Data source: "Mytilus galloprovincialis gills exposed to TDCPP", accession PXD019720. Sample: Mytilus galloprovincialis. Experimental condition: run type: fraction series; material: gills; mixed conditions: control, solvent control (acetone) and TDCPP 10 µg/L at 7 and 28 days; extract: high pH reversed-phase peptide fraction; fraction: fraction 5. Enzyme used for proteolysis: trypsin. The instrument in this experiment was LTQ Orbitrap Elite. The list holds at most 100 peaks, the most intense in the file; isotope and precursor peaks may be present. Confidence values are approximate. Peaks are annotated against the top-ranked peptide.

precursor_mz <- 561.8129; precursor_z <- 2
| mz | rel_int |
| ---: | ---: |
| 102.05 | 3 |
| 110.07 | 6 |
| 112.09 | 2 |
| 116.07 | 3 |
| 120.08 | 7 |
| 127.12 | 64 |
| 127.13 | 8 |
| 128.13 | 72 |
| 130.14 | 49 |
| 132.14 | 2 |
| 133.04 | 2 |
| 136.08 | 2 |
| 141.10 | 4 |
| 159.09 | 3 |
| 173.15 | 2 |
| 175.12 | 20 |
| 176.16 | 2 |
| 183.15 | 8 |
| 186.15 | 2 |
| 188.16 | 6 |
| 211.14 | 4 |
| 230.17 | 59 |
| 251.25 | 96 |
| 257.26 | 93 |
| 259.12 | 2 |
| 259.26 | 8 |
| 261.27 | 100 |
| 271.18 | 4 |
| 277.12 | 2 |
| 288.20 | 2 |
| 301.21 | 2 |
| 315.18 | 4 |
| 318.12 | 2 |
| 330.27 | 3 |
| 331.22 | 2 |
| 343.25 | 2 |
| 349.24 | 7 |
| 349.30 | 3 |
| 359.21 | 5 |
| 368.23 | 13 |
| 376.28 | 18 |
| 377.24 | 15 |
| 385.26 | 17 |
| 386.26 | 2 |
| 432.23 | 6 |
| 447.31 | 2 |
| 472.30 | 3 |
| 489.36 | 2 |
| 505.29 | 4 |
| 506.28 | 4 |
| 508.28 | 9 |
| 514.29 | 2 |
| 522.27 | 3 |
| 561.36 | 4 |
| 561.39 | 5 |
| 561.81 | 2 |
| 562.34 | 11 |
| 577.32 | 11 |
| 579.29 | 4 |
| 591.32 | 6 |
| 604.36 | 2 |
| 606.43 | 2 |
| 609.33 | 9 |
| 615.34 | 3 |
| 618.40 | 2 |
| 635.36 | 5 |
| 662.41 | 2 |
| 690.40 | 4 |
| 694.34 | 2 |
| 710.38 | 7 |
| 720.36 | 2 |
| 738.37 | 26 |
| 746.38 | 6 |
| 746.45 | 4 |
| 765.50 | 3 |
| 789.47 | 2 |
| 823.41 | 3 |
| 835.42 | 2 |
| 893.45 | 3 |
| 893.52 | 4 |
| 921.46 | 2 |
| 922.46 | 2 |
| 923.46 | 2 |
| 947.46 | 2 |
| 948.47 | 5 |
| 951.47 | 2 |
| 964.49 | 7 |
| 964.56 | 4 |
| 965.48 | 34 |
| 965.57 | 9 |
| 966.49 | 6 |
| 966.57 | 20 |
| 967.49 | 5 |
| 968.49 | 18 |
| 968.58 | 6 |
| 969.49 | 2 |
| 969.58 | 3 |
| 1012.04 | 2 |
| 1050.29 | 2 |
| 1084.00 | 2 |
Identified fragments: Imm-E at 102.05 | Imm-R-NH3 at 112.09 | Imm-F at 120.08 | reporter ion at 127.12 | reporter ion at 127.13 | reporter ion at 128.13 | reporter ion at 130.14 | y(1)+ at 175.12 | cleaved tag at 230.17 | y(2)-NH3+ at 271.18 | y(2)+ at 288.20 | a(1)+ at 349.24 | y(3)-NH3+ at 368.23 | b(1)+ at 377.24 | y(3)+ at 385.26 | y(3)+ M+1 at 386.26 | b(2)+ at 508.28 | y(4)+ at 514.29 | precursor++ at 561.81 | b(3)-H2O+ at 591.32 | b(3)+ at 609.33 | y(5)+ at 615.34 | a(4)+ at 710.38 | b(4)-H2O+ at 720.36 | b(4)+ at 738.37 | y(6)+ at 746.38 | b(5)+ at 835.42
Candidate: [+229.1629]-FMTEPIR, 99%
Formula: C48[13C]4H84N11[15N]O13S | Explained intensity: 40% | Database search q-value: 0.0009 | Protein match: RNA helicase (MGAL_10B070386, A0A8B6CGZ2) | Position in protein: 220-226 | Protein's organism: Mytilus galloprovincialis | Observed mass: 1121.611 Da